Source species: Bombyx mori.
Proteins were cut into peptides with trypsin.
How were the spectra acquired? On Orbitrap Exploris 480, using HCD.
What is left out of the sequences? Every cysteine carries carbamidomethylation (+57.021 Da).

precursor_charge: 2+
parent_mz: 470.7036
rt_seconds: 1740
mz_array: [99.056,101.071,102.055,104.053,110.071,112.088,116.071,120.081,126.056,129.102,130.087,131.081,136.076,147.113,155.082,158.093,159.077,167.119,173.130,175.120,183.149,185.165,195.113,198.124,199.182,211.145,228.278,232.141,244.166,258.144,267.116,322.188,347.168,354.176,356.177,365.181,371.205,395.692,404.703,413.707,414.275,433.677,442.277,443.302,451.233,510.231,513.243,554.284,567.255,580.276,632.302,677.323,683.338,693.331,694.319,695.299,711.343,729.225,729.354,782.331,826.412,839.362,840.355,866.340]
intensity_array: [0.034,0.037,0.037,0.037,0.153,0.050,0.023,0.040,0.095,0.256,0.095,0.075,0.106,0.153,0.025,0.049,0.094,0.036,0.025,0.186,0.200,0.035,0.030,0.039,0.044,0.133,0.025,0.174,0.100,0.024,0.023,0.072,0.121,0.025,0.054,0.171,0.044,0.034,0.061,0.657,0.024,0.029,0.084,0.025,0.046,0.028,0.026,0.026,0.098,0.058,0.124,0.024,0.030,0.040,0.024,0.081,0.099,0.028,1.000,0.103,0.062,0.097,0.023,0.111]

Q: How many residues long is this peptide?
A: The peptide has 8 residues.

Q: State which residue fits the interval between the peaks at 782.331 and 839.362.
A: The separation is 57.031, consistent with glycine (G) at residue mass 57.021.

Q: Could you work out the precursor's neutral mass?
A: It comes to 939.393 Da, via (m/z − 1.00728) × 2.

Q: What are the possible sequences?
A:
  TGSDEEFR: confident

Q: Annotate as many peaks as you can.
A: 102.055 is E immonium, 112.088 is R-NH3 immonium, 120.081 is F immonium, 131.081 is a(2), 158.093 is y(1)-NH3, 159.077 is b(2), 175.120 is y(1), 322.188 is y(2), 451.233 is y(3), 580.276 is y(4), 695.299 is y(5), 782.331 is y(6), 839.362 is y(7)

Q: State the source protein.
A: Ecdysteroid 22-phosphate (eck, Q0PCR8), residues 279 to 286.

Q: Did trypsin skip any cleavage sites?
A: Zero missed sites.